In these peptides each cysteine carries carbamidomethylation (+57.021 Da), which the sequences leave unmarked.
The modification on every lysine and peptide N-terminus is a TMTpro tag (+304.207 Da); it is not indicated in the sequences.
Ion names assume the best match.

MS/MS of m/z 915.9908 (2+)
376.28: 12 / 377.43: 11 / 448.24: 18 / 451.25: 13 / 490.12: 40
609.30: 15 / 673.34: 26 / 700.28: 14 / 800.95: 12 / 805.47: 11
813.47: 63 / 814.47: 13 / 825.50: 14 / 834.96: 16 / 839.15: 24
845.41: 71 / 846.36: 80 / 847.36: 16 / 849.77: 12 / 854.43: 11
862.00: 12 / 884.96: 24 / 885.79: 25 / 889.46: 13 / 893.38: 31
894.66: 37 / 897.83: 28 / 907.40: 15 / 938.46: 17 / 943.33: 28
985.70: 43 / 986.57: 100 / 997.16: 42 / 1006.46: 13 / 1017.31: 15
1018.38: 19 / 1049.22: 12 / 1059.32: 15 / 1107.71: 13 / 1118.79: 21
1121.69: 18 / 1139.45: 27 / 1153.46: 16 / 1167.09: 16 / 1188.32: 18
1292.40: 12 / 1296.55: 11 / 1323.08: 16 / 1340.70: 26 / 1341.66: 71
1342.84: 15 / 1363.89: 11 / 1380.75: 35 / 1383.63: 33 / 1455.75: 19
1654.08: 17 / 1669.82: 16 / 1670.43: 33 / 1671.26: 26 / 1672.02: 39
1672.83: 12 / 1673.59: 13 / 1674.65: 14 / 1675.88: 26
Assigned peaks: 451.25 -> y(1), 1006.46 -> y(7), 1121.69 -> y(8), 1363.89 -> y(10), 825.50 -> b(4), 1107.71 -> b(7), 1380.75 -> b(10), 1018.38 -> b(6)-H2O
Putative IDs:
  YLQ[Deamidated]DNPASGEK	0.35
  something else	0.65
Neutral mass: 1829.967 Da

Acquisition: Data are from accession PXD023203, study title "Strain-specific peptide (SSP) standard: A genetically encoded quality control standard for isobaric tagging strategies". Species: Mus musculus. Mouse liver proteins digested with trypsin, peptides labelled with TMTpro 16-plex, pooled 1:1 across channels, C18 SPE; Orbitrap Eclipse LC-MS with hrMS2, SPS-MS3 or RTS-MS3 acquisition, with or without FAIMS. Digestion enzyme: trypsin. Setup: Orbitrap Eclipse, CID. Expect fragment mass errors of up to 0.5 m/z.